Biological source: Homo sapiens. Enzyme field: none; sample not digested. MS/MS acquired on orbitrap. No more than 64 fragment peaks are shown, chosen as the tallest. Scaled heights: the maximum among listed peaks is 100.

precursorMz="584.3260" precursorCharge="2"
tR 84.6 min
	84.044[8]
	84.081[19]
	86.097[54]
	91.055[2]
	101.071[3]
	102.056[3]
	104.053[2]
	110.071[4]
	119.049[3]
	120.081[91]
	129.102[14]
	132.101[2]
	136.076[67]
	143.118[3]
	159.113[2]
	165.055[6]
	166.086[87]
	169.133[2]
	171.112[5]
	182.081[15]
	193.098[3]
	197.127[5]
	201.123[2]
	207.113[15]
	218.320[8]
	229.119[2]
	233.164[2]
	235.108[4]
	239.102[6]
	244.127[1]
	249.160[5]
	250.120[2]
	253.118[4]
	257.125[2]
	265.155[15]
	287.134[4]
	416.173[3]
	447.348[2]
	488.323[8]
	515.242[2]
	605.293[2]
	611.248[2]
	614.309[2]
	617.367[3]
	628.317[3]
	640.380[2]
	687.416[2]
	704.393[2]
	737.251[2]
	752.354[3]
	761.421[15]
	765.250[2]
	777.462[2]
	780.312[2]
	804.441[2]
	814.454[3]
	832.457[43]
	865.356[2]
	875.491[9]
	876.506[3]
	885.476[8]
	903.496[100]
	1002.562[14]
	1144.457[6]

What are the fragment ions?
imm(E-H2O) = 84.04 | imm(K-NH3) = 84.08 | imm(L/I) = 86.10 | imm(E) = 102.06 | imm(F) = 120.08 | int. AV-CO = 143.12 | y1 = 166.09 | int. AV = 171.11 | int. VE-CO = 201.12 | int. VE = 229.12 | y2 = 265.16 | int. SGAA = 287.13 | b4 = 488.32 | b5 = 617.37 | b6 = 704.39 | b7 = 761.42 | b8 = 832.46 | b9-H2O = 885.48 | b9 = 903.50 | b10 = 1002.56

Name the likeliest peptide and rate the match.
- KFLVESGAAVF	99%

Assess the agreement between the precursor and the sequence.
With a calculated m/z of 584.3241, the error comes to +3.3 ppm.

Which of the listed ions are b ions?
b4, b5, b6, b7, b8, b9 and b10.

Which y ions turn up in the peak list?
y1 and y2.

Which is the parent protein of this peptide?
Apoptosis-stimulating of p53 protein 2 (TP53BP2, Q13625), residues 1009 to 1019.